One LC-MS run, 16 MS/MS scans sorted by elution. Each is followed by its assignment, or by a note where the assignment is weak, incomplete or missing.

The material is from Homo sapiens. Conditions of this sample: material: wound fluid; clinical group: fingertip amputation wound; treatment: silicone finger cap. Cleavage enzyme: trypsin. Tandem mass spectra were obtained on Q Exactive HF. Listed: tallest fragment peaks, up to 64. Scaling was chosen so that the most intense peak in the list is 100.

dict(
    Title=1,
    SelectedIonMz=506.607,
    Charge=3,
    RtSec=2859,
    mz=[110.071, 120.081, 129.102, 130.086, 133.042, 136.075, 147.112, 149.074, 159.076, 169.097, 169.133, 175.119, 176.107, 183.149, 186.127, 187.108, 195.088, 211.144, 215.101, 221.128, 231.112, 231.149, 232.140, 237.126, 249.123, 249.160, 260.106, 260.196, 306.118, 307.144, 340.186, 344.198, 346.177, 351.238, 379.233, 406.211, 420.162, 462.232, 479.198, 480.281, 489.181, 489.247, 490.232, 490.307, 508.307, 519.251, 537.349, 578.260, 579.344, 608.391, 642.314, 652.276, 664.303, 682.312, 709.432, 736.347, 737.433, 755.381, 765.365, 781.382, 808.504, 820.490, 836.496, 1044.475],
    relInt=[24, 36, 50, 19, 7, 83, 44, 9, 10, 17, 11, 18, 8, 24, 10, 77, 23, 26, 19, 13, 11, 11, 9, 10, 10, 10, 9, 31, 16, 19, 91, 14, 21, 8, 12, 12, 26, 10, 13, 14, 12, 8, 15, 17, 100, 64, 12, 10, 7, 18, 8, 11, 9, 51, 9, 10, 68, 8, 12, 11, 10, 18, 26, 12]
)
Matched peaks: 136.08 is imm. Y | 737.43 is b7 | 519.25 is y4 | 682.31 is y5 | 836.50 is b8 | 175.12 is y1 | 608.39 is b6 | 537.35 is b5 | 781.38 is y6 | 462.23 is y3 | 808.50 is a8 | 664.30 is y5-H2O | 709.43 is a7
Best hit: LRPVAAEVYGTE[Carbamidomethyl]R
Posterior probability: 70%

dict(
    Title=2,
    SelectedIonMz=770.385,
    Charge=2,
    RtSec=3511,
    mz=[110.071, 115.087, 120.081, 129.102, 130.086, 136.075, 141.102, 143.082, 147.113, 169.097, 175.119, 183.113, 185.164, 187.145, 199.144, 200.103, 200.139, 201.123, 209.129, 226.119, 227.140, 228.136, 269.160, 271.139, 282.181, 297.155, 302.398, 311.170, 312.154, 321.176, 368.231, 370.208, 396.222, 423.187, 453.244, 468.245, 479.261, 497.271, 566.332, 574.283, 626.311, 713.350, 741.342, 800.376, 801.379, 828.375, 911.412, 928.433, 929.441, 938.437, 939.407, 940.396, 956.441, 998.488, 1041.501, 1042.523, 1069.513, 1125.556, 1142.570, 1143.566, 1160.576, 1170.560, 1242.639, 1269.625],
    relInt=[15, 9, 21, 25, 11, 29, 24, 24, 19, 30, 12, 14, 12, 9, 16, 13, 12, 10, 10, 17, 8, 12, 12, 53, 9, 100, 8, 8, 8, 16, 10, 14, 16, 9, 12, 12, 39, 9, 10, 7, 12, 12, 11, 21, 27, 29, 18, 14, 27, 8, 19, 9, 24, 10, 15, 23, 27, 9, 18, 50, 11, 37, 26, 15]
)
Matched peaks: 271.14 is b3 | 1170.56 is y11 | 828.38 is y8 | 1069.51 is y10 | 129.10 is y1-H2O | 143.08 is b2 | 120.08 is imm. F | 939.41 is y9-NH3 | 147.11 is y1 | 321.18 is y3 | 1269.63 is y12 | 370.21 is b4 | 453.24 is b5-H2O | 626.31 is y6 | 468.25 is y4 | 130.09 is y1-NH3 | 741.34 is y7 | 566.33 is b6-H2O | 115.09 is a2 | 423.19 is internal TFSS
Best hit: AAQVTIQSS[Formyl]GTFSSK
Posterior probability: 50%
Other possibilities: AAQVTIQS[Formyl]SGTFSSK [35%]
Protein match: Alpha-2-macroglobulin (A2M, P01023); Taxon: Homo sapiens

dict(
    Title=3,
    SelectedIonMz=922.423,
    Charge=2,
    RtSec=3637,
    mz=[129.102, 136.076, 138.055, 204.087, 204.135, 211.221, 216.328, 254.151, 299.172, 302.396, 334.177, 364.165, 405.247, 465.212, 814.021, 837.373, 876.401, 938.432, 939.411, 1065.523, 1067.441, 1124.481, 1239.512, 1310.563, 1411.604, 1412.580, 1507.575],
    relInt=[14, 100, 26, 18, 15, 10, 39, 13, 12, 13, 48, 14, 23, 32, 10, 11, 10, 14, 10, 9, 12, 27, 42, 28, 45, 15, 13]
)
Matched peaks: 136.08 is imm. Y | 334.18 is b3 | 1411.60 is y14 | 1239.51 is y12 | 465.21 is y4 | 1310.56 is y13 | 1124.48 is y11 | 204.14 is y2 | 938.43 is y9 | 364.17 is y3 | 129.10 is y1-H2O | 837.37 is y8
Best hit: LGYVTADGETS[Formyl]GSITC[Carbamidomethyl]GK
Posterior probability: 40%
Other possibilities: LGYVTADGETSGS[Formyl]ITC[Carbamidomethyl]GK [40%]; LGYVTADGET[Formyl]SGSITC[Carbamidomethyl]GK [5%]
Protein match: Complement factor H (CFH, P08603); Taxon: Homo sapiens

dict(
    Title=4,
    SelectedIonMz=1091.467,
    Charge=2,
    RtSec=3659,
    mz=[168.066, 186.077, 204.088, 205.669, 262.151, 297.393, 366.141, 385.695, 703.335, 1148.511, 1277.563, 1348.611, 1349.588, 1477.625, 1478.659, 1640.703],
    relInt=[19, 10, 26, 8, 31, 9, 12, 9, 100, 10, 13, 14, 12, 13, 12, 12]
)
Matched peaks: 703.34 is y7 | 262.15 is y2 | 1348.61 is y14 | 1477.63 is y15 | 1277.56 is y13 | 1640.70 is y16 | 1148.51 is y12
Best hit: YTYNYEAES[Formyl]SSGVPGTADSR
Posterior probability: 15%
Other possibilities: YTYNYEAESS[Formyl]SGVPGTADSR [15%]; YTYNYEAESSS[Formyl]GVPGTADSR [15%]

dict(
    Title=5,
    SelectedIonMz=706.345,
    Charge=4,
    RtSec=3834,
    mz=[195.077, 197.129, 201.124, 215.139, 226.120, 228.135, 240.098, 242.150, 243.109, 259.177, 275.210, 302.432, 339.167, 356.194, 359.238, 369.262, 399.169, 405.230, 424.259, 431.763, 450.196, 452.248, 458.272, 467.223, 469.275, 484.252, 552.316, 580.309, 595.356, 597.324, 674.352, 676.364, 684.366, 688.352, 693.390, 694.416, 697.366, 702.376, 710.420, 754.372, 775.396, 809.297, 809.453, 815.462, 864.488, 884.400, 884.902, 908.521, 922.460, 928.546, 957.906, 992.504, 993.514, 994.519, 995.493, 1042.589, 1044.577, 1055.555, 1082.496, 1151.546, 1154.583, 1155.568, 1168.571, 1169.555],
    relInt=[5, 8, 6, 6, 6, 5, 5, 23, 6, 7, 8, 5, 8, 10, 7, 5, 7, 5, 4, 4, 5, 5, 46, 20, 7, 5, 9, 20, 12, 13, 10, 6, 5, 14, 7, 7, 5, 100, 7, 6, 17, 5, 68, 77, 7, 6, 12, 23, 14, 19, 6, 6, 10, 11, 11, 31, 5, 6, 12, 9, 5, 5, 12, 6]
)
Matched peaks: 809.45 is b7 | 908.52 is b8 | 595.36 is b5 | 884.90 is b15-H2O++ | 1151.55 is y9 | 275.21 is y2 | 694.42 is b6 | 884.40 is y14++ | 1055.56 is b9 | 957.91 is y15++ | 369.26 is b3 | 405.23 is b7++
Best hit: LVRPEVDVM[Oxidation]C[Carbamidomethyl]TAFHDNEET[Formyl]FLKK
Posterior probability: 30%
Other possibilities: LVRPEVDVM[Oxidation]C[Carbamidomethyl]T[Formyl]AFHDNEETFLKK [5%]

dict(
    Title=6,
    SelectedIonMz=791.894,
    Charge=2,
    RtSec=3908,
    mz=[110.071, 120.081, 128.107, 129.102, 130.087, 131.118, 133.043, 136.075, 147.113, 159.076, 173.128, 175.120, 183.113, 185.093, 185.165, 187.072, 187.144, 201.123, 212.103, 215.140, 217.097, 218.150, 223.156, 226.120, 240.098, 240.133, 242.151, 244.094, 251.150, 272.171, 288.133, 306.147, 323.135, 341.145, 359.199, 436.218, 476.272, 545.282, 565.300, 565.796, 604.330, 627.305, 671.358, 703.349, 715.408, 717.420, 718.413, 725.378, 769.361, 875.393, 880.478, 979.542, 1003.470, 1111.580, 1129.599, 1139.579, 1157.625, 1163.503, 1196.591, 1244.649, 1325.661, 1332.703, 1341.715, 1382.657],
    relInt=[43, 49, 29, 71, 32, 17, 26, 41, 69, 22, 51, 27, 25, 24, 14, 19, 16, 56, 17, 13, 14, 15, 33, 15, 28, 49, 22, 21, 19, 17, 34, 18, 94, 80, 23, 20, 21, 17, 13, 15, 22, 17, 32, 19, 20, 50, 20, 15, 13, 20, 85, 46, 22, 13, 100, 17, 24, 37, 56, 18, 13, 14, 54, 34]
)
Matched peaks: 880.48 is y7 | 129.10 is y1-H2O | 147.11 is y1 | 201.12 is b2 | 1196.59 is y10 | 173.13 is a2 | 717.42 is y6 | 240.13 is b3-H2O | 979.54 is y8 | 136.08 is imm. Y | 1382.66 is y12 | 130.09 is y1-NH3 | 133.04 is imm. C(cam) | 183.11 is b2-H2O | 604.33 is y5 | 244.09 is internal GEG | 476.27 is y4 | 1139.58 is y9 | 1325.66 is y11
Best hit: VTGEGC[Carbamidomethyl]VYLQTS[Formyl]LK
Posterior probability: 55%
Other possibilities: VTGEGC[Carbamidomethyl]VYLQT[Formyl]SLK [35%]

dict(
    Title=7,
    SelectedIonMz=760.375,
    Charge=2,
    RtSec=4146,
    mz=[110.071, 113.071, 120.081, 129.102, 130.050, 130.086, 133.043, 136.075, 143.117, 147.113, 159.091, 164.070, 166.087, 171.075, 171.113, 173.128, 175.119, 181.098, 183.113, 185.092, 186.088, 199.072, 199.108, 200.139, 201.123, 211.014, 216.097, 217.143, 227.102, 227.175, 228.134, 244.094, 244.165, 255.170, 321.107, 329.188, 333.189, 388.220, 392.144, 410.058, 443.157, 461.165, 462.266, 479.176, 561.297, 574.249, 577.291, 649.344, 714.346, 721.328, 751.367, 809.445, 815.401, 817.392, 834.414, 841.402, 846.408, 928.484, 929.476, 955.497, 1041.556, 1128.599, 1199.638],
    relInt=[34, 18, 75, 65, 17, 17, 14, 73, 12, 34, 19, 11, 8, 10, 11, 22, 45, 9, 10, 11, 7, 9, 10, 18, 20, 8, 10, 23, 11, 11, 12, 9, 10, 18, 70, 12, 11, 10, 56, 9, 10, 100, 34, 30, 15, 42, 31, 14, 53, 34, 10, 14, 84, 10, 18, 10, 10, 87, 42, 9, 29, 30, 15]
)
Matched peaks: 461.17 is b4-H2O | 928.48 is y8 | 815.40 is y7 | 136.08 is imm. Y | 321.11 is b2 | 392.14 is b3 | 714.35 is y6 | 175.12 is y1 | 574.25 is b5-H2O | 462.27 is y4 | 110.07 is imm. H | 577.29 is y5 | 479.18 is b4 | 1128.60 is y10 | 173.13 is internal SI-CO | 201.12 is internal SI | 1199.64 is y11 | 227.18 is internal IL | 164.07 is a1 | 751.37 is parent-H2O++ | 183.11 is internal SI-H2O
Best hit: [Formyl]-YEASILTHDSSIR
Posterior probability: 90%
Backbone bonds with an ion: 9 of 12; Protein match: Fibrinogen gamma chain (FGG, P02679); Taxon: Homo sapiens

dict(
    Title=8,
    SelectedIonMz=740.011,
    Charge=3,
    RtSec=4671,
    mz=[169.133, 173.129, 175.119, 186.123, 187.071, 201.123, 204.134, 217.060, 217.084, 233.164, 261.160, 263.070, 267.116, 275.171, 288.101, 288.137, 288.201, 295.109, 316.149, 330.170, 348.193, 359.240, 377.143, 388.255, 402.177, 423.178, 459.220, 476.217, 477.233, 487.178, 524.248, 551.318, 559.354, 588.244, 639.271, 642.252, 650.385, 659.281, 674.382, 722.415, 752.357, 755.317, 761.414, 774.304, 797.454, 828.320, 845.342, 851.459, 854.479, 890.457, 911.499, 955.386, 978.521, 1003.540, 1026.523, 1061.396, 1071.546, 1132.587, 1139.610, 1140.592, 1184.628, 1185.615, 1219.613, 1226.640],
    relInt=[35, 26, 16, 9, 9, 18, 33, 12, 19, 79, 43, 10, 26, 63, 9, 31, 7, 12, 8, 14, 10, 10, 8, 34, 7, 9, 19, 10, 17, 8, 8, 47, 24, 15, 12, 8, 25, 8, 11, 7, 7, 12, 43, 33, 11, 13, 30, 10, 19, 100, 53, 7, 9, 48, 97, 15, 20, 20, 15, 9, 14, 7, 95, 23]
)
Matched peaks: 1026.52 is y10 | 275.17 is y3 | 911.50 is y9 | 551.32 is y5 | 388.26 is y4 | 204.13 is y2 | 774.30 is b7 | 288.14 is b2 | 845.34 is b8 | 650.39 is y6 | 1226.64 is y12 | 854.48 is y8 | 1061.40 is b10-H2O | 1139.61 is y11 | 588.24 is b5 | 828.32 is b8-NH3 | 797.45 is y7 | 348.19 is internal YIA | 186.12 is y2-H2O | 377.14 is internal DGGF | 316.15 is internal SLD | 642.25 is b6-NH3 | 659.28 is b6 | 402.18 is b3
Best hit: [Carbamyl]-IMNGEADAM[Oxidation]SLDGGFVYIAGK
Posterior probability: 75%

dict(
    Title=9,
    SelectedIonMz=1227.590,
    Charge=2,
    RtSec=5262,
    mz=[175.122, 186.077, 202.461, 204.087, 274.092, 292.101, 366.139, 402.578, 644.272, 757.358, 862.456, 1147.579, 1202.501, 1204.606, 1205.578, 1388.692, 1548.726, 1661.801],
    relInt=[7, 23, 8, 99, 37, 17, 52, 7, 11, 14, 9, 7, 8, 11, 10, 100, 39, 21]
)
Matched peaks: 1388.69 is y13 | 1548.73 is y14 | 1661.80 is y15 | 1204.61 is y11 | 862.46 is y7 | 1147.58 is y10
Best hit: ETTFNSLLC[Carbamidomethyl]PSGGEVSEE[Carbamidomethyl]LSLK
Posterior probability: 15%
Other possibilities: ETTFNSLLC[Carbamidomethyl]PSGGEVSE[Carbamidomethyl]ELSLK [15%]

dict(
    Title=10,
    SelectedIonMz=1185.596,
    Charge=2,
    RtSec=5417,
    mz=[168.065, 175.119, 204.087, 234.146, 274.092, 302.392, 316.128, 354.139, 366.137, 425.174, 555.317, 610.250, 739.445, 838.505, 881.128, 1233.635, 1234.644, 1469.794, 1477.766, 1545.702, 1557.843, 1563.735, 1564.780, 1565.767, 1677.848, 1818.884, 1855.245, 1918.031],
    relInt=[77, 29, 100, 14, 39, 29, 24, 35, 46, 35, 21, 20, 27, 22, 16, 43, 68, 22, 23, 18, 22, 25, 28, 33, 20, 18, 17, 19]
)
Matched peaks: 354.14 is b3 | 425.17 is b4 | 739.45 is y7 | 1469.79 is y14 | 838.51 is y8 | 555.32 is y5 | 610.25 is b6 | 234.15 is y2
Best hit: QQN[Ammonia-loss]AQGGFSSTQDTVVALHALSK
Posterior probability: 15%
Other possibilities: QQNAQ[Ammonia-loss]GGFSSTQDTVVALHALSK [5%]; Q[Ammonia-loss]QNAQGGFSSTQDTVVALHALSK [5%]; QQ[Ammonia-loss]NAQGGFSSTQDTVVALHALSK [5%]

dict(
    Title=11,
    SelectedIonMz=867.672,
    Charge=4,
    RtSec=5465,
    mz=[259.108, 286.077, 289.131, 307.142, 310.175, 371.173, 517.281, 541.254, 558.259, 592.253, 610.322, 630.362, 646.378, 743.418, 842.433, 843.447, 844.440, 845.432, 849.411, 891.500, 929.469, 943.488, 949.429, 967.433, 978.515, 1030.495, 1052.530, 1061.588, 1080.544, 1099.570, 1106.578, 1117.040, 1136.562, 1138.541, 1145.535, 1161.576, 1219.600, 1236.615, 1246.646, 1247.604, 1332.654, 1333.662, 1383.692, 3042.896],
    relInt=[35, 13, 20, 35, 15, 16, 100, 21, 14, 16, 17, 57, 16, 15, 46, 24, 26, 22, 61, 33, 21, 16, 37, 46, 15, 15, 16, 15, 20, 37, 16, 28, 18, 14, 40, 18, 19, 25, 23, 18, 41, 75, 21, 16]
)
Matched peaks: 517.28 is y4 | 1333.66 is b12 | 630.36 is y5 | 967.43 is b8 | 842.43 is y7 | 1099.57 is y10 | 949.43 is b8-H2O | 259.11 is b2-H2O | 307.14 is y2 | 1236.62 is b11 | 1246.65 is y11 | 929.47 is y8 | 1383.69 is y12 | 289.13 is y2-H2O | 1219.60 is b11-NH3 | 1161.58 is b10-H2O | 371.17 is internal PIC[Carbamidomethyl]
Best hit: [Acetyl]-FSC[Carbamidomethyl]KPGFTIVGPNSVQC[Carbamidomethyl]YHFGLSPDLPIC[Carbamidomethyl]K
Posterior probability: 40%

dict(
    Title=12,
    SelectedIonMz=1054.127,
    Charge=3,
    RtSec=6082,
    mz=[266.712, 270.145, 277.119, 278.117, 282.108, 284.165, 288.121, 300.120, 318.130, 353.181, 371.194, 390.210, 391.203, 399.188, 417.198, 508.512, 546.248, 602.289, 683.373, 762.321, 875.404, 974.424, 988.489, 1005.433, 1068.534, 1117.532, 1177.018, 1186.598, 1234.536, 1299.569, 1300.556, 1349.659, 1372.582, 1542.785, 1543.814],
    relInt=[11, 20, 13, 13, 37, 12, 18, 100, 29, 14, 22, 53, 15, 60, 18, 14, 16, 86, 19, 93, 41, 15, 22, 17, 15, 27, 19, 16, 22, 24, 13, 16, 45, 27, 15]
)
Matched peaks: 300.12 is b3-H2O | 762.32 is y6 | 602.29 is y5 | 399.19 is b4-H2O | 390.21 is y3 | 1372.58 is y22++ | 875.40 is y7 | 318.13 is b3 | 1117.53 is y9 | 988.49 is y8 | 1234.54 is y20++ | 1177.02 is y19++ | 417.20 is b4 | 277.12 is internal FE
Best hit: ESTVFEDLS[Formyl]DEAERDEYELLC[Carbamidomethyl]PDNTR
Posterior probability: 35%

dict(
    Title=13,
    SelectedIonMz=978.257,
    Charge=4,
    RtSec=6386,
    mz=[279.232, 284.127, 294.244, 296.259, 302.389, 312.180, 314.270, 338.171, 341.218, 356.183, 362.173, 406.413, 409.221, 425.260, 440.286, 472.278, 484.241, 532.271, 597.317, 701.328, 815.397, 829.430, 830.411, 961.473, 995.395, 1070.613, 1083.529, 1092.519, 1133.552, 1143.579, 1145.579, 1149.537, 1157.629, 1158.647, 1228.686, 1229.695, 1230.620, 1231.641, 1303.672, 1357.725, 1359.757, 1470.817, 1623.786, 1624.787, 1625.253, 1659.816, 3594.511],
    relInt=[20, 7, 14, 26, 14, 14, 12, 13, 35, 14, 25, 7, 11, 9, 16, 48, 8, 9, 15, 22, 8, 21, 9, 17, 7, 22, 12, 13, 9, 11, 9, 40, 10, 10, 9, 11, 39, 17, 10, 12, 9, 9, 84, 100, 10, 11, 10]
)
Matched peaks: 1230.62 is y10 | 341.22 is b3 | 829.43 is y6 | 440.29 is b4 | 312.18 is y2 | 1083.53 is y19++ | 1143.58 is y9 | 425.26 is y3
Best hit: NLLVALKDFHSEYIVSASNFTSQLSSQVEQFLHR as its M+2 isotope
Posterior probability: 80%
Other possibilities: NLLVALKDFHSEYIVSASN[Deamidated]FTSQLSSQVEQFLHR as its M+1 isotope [5%]
Protein match: Apolipoprotein B-100 (APOB, P04114); Taxon: Homo sapiens

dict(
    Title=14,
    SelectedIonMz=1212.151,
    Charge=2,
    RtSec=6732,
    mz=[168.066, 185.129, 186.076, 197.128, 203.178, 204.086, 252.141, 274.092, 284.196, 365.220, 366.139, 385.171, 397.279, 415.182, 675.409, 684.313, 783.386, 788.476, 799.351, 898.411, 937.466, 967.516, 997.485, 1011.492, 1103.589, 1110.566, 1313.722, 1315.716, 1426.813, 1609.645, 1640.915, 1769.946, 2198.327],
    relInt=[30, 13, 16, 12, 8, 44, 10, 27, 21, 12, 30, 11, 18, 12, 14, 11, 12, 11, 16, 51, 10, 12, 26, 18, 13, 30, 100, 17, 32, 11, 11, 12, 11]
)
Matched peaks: 1313.72 is y12 | 898.41 is b8 | 1426.81 is y13 | 1110.57 is b10 | 997.49 is b9 | 675.41 is y6 | 1103.59 is y10 | 185.13 is internal LA | 783.39 is b7 | 1769.95 is y16 | 415.18 is internal D[Carbamidomethyl]LE | 197.13 is b2 | 684.31 is internal PTAD[Carbamidomethyl]LE | 1640.92 is y15 | 788.48 is y7
Best hit: VPTAD[Carbamidomethyl]LEDVLPLAEDITNILSK
Posterior probability: 30%
Other possibilities: [Carbamidomethyl]-VPTADLEDVLPLAEDITNILSK [5%]

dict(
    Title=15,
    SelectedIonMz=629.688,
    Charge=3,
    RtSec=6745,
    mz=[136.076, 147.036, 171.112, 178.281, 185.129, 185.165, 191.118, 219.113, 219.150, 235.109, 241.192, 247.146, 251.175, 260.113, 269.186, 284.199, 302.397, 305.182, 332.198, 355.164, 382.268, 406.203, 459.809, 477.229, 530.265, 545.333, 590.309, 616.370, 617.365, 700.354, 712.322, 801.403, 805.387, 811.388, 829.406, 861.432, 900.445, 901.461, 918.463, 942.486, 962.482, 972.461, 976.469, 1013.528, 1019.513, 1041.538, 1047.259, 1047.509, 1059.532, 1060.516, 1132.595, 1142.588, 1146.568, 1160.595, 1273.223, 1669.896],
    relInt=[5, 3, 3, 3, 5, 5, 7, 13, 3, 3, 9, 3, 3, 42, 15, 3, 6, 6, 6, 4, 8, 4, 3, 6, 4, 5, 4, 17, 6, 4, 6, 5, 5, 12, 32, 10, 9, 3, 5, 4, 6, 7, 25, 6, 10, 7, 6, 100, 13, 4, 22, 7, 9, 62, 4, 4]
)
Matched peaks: 616.37 is b5 | 269.19 is b2 | 1059.53 is y11 | 861.43 is y9 | 241.19 is a2 | 382.27 is b3 | 305.18 is y3 | 962.48 is y10 | 477.23 is y5 | 136.08 is imm. Y | 545.33 is b4 | 590.31 is y6 | 530.27 is y11++ | 1669.90 is b16 | 284.20 is internal AVL | 251.18 is b2-H2O
Best hit: [Acetyl]-LLIYAVLPTGDVIGDSAK
Posterior probability: 85%
Backbone bonds with an ion: 11 of 17; Protein match: Alpha-2-macroglobulin (A2M, P01023); Taxon: Homo sapiens

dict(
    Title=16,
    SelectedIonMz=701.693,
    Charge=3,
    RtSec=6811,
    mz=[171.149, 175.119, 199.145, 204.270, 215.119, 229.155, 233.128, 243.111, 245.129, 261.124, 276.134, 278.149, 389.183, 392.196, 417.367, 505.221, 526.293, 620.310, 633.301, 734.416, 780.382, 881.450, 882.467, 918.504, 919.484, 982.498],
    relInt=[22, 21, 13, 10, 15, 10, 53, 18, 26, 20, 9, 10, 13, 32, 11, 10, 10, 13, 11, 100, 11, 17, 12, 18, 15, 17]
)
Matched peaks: 734.42 is y6 | 233.13 is a2 | 392.20 is internal PFF | 245.13 is internal PF | 175.12 is y1 | 261.12 is b2 | 243.11 is b2-H2O | 918.50 is y8-CH4SO | 982.50 is y8 | 881.45 is y7 | 620.31 is internal PFFVE | 389.18 is b3 | 780.38 is b6 | 633.30 is b5 | 276.13 is internal FQ
Best hit: [Acetyl]-AFQPFFVELTM[Oxidation]PYSVIR
Posterior probability: 85%
Backbone bonds with an ion: 8 of 16